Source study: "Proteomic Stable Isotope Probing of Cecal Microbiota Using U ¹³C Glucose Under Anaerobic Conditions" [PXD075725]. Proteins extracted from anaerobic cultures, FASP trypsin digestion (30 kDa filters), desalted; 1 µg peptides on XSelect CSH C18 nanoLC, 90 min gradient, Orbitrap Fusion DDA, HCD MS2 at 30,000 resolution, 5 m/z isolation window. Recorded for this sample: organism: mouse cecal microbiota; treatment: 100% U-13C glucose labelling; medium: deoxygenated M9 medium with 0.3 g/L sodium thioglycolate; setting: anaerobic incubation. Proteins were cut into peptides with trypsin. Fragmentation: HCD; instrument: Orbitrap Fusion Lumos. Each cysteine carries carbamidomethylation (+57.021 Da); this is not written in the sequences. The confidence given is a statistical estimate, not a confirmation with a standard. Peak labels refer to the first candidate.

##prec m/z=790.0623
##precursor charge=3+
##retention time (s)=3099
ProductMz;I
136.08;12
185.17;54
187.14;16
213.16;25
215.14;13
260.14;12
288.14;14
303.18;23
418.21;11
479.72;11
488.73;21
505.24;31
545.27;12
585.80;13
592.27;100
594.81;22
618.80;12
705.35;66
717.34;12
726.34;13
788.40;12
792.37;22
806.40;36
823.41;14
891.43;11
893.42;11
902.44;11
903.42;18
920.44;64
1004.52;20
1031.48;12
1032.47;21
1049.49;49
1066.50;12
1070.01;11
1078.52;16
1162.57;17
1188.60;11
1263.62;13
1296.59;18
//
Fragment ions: 303.18 y3; 418.21 y4; 505.24 y5; 592.27 y6; 705.35 y7; 806.40 y8; 920.44 y9; 1049.49 y10; 1162.57 y11; 1263.62 y12; 1078.52 y20(2+); 213.16 b2; 891.43 b8; 1004.52 b9; 788.40 y8-H2O; 902.44 y9-H2O; 903.42 y9-NH3; 1031.48 y10-H2O; 1032.47 y10-NH3; 1070.01 y20-NH3(2+); 1188.60 b11-H2O; 594.81 b11-H2O(2+); 823.41 b15-H2O(2+); 185.17 a2; 187.14 internal IT-CO; 215.14 internal IT
Shortlist:
1. LVPQHSDNITTLENTLSSDAGR - 99%
Modified residues: none
Elemental formula: C98H162N30O38
Mass error: -0.7 ppm
Cleavages seen: 13 of 21
Neutral mass: 2367.165 Da
Residues the ladder does not order: L1-V2, P3-N8, A20-R22